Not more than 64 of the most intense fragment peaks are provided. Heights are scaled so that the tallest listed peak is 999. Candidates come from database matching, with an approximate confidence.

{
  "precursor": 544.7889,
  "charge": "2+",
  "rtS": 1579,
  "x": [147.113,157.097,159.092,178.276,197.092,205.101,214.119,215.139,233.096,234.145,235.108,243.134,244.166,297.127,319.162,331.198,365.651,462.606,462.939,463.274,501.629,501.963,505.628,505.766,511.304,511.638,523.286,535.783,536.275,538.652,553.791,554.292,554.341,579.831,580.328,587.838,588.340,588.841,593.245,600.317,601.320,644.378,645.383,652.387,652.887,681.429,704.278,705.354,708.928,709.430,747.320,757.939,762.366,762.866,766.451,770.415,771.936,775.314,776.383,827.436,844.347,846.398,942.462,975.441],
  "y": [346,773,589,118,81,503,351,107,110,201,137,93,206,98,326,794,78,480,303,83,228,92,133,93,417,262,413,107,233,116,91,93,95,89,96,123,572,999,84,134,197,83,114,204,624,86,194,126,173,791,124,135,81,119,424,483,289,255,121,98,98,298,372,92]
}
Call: (+43.01)-LRIQTDGDK
Match confidence: 0.45
Neutral mass: 1087.563 Da
Assignments:
147.113 → y1
157.097 → b1
319.162 → y3
535.783 → parent-H2O^2
536.275 → parent-NH3^2
554.341 → b4
770.415 → b6
776.383 → y7
827.436 → b7
942.462 → b8

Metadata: Species in the dataset: Homo sapiens and Mus musculus. Experimental condition: genotype: JMJD5 catalytically dead mutant. The proteins had been digested by trypsin. The instrument was Orbitrap Fusion Lumos, and the fragmentation method was HCD.